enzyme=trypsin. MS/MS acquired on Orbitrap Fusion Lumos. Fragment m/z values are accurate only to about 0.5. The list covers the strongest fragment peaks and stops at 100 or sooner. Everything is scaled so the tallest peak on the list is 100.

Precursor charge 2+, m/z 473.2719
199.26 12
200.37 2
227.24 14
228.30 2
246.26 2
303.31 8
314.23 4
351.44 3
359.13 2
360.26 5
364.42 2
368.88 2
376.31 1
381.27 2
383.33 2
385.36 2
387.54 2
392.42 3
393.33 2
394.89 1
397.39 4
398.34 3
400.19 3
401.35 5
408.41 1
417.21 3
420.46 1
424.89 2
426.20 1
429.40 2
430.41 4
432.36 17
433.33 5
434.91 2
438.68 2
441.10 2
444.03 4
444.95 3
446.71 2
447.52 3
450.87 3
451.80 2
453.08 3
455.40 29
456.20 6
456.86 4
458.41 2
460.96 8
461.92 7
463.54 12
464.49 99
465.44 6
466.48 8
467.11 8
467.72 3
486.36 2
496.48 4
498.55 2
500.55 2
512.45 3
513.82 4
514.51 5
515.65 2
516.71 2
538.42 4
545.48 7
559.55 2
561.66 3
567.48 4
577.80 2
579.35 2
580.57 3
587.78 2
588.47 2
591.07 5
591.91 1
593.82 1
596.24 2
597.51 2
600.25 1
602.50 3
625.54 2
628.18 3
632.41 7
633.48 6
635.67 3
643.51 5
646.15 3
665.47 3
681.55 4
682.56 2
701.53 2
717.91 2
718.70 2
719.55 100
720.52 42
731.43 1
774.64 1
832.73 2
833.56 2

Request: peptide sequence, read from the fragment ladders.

The neutral mass is 944.529 Da for the 2+ precursor at m/z 473.2719.

Reading from the C-terminal end, the y series starts at water plus a proton (19.018):
y2 246.26: +227.24 = a mass that would fit A + R, or K/Q + V, or L/I + N
y3 303.31: +57.05 = G
y4 432.36: +129.05 = E
y5 545.48: +113.12 = L/I
y6 632.41: +86.93 = S
y7 719.55: +87.14 = S
Gap between the last y ion and the whole peptide (MH+): 225.99 = a mass that would fit E + P, or L/I + L/I

b fragments, read from the N-terminus, starting with one proton (1.007):
b2 227.24: +226.23 = a mass that would fit E + P, or L/I + L/I
b4 401.35: +174.11 = a mass that would fit A + C, or S + S
b5 514.51: +113.16 = L/I
b6 643.51: +129.00 = E
From the final b ion to the full peptide (MH+, water subtracted): 284.02 = a mass that would fit F + H, or H + M(+15.99), or K/Q + R

The steps fix <gap 226.23>SSLEG<gap 227.24>, where a mass stands for residues that they leave open. L is written for L/I.

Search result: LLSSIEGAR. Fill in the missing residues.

Gap 226.23 -> LL (226.168)
Gap 227.24 -> AR (227.138)
The peptide's calculated mass is 944.529 Da.

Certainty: very high
Marked peaks: y7 719.55, precursor-H2O^2 464.49, y7 M+1 720.52, y4 432.36, b2 227.24, a2 199.26, y3 303.31, y6 632.41, y5 545.48, y4 M+1 433.33, b5 514.51, b4 401.35, b6 643.51, b5-H2O 496.48, b4-H2O 383.33, b5 M+1 515.65, y2 246.26, b6-H2O 625.54